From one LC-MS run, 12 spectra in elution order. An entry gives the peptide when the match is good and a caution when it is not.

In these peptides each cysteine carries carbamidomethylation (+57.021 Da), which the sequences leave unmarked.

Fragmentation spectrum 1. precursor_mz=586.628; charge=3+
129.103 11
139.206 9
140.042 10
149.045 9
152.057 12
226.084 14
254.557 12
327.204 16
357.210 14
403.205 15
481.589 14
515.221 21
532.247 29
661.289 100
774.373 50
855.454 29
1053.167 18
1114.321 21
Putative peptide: KPITASQEELEENNR (90%)
What each peak is:
* 403.21 = y3
* 515.22 = y4-NH3
* 532.25 = y4
* 661.29 = y5
* 774.37 = y6
* 855.45 = b8

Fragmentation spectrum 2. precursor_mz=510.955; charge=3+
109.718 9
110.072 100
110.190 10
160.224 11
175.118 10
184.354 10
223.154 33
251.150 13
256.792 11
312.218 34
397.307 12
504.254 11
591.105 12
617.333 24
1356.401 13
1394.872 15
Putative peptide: HILGLDHKISNQR (90%)
What each peak is:
* 110.07 = imm H
* 175.12 = y1
* 223.15 = a2
* 251.15 = b2
* 504.25 = y4
* 617.33 = y5

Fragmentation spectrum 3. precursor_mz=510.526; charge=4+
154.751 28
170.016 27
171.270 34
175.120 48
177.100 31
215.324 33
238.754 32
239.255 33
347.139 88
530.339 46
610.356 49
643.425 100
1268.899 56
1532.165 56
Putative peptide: M(+15.99)QAASGQLQQSHLLKQVR (60%)
What each peak is:
* 175.12 = y1
* 347.14 = b3
* 530.34 = y4
* 610.36 = y10-NH3^2
* 643.43 = y5

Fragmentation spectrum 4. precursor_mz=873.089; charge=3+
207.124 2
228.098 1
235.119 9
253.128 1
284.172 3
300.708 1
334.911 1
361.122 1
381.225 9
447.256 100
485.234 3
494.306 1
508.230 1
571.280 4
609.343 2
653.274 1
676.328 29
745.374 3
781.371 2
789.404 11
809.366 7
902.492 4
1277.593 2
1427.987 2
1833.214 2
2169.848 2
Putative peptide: RGM(+15.99)M(+15.99)TTVHSYTNDQQILDLPHK (60%)
What each peak is:
* 284.17 = y2
* 381.23 = y3
* 494.31 = y4
* 508.23 = b9-H2O^2
* 609.34 = y5
* 781.37 = a7
* 809.37 = b7

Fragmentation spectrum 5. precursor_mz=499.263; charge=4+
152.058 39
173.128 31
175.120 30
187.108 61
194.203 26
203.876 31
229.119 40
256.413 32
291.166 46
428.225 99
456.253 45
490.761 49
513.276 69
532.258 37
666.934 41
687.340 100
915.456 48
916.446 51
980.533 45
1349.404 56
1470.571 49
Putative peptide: RGIEGSSLDVPENIVHSGK (90%)
What each peak is:
* 187.11 = y2-NH3
* 229.12 = internal-LD
* 291.17 = y3
* 428.23 = y4
* 456.25 = b4
* 490.76 = y9^2
* 513.28 = b5
* 687.34 = b7
* 915.46 = b9

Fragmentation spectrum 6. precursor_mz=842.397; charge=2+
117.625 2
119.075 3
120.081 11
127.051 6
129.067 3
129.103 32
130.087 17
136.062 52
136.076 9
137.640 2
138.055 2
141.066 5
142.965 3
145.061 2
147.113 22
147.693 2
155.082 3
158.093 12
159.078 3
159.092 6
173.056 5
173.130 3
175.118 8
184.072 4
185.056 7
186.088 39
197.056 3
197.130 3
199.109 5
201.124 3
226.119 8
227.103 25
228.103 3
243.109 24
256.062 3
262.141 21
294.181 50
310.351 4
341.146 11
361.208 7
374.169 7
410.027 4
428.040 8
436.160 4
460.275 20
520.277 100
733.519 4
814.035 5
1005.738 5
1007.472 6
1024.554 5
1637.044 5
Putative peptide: NAGAEFYDQEVVVDK (90%)
What each peak is:
* 120.08 = imm F
* 129.10 = y1-H2O
* 130.09 = y1-NH3
* 136.08 = imm Y
* 147.11 = y1
* 158.09 = a2
* 186.09 = b2
* 243.11 = b3
* 262.14 = y2
* 361.21 = y3
* 460.28 = y4

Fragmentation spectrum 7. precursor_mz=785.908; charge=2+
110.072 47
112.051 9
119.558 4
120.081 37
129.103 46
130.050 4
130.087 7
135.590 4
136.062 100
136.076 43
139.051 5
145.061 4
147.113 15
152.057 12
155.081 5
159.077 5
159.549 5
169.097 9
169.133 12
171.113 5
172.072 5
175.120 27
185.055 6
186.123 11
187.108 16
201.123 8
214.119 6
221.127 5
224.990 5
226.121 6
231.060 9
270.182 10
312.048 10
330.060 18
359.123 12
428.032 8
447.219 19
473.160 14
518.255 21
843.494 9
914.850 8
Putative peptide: DDQNVGVIVLAGAGDK (90%)
What each peak is:
* 129.10 = y1-H2O
* 130.09 = y1-NH3
* 147.11 = y1
* 231.06 = b2
* 359.12 = b3
* 447.22 = y5
* 473.16 = b4
* 518.26 = y6
* 843.49 = y9

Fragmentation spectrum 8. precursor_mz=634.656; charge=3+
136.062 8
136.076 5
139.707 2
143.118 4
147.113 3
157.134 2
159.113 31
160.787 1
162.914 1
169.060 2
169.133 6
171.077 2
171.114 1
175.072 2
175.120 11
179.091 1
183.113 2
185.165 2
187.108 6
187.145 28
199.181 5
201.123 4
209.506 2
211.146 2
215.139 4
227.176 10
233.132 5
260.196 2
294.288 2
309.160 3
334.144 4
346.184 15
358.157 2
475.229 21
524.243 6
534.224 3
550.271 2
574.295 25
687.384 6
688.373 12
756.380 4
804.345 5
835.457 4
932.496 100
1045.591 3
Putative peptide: SVM(+15.99)IDASHLPFAQNISR (90%)
What each peak is:
* 159.11 = a2
* 175.12 = y1
* 183.11 = internal-IS-H2O
* 187.11 = b2
* 201.12 = internal-IS
* 211.15 = internal-LP
* 334.14 = b3
* 688.37 = y6
* 835.46 = y7
* 932.50 = y8
* 1045.59 = y9

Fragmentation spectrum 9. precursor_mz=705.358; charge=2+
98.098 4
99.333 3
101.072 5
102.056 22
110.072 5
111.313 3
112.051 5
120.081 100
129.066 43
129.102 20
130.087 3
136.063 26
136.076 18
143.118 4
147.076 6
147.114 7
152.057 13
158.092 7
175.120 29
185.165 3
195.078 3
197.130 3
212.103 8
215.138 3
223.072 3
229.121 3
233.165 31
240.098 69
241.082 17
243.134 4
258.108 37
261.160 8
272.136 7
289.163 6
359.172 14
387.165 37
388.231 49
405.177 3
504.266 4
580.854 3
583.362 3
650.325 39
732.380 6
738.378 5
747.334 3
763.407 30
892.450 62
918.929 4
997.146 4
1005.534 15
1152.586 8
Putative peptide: EQFIEIFDVNR (99%)
What each peak is:
* 101.07 = imm Q
* 102.06 = a1
* 120.08 = imm F
* 158.09 = y1-NH3
* 175.12 = y1
* 215.14 = internal-IE-CO
* 233.17 = internal-FI-CO
* 240.10 = b2-H2O
* 241.08 = b2-NH3
* 243.13 = internal-IE
* 258.11 = b2
* 261.16 = internal-FI
* 272.14 = y2-NH3
* 289.16 = y2
* 387.17 = b3-H2O
* 388.23 = y3
* 405.18 = b3
* 650.33 = y5
* 763.41 = y6
* 892.45 = y7
* 1005.53 = y8

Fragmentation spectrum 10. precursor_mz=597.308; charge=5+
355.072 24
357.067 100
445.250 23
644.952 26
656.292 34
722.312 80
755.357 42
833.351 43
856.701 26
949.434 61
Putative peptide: DKPEDAVLDVQGIATVTPAIVQACTQDK (60%)
What each peak is:
* 656.29 = b6
* 722.31 = y6
* 755.36 = b7
* 833.35 = y7-NH3
* 949.43 = y8

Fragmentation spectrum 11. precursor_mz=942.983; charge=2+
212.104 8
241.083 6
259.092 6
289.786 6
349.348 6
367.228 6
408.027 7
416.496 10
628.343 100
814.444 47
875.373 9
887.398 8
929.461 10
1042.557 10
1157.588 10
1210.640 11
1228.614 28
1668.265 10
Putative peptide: SVEELVADLDSVPENIR (90%)
What each peak is:
* 241.08 = internal-EE-H2O
* 259.09 = internal-EE
* 628.34 = y5
* 814.44 = y7
* 929.46 = y8
* 1042.56 = y9
* 1157.59 = y10
* 1228.61 = y11

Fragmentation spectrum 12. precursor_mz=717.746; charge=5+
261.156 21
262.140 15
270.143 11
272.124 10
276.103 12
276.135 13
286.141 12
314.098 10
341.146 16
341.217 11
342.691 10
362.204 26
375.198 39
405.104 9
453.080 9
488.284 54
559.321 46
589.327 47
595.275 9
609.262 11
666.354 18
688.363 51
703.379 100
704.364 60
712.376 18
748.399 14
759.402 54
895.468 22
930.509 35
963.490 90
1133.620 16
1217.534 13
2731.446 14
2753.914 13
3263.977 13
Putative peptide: KPVNSWTCEDFLAVDESFQPTAVGFAEALNNK (90%)
What each peak is:
* 261.16 = y2
* 270.14 = internal-PTA
* 272.12 = internal-AEA
* 276.14 = internal-FQ
* 286.14 = internal-AVD
* 375.20 = y3
* 488.28 = y4
* 559.32 = y5
* 609.26 = b10^2
* 666.35 = y13^2
* 688.36 = y6
* 712.38 = b6
* 759.40 = y7
* 963.49 = y9
* 1217.53 = b10

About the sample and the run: Proteomics-type runs of Bacillus samples. Sample details: organism: Bacillus sp. The proteins had been digested by trypsin.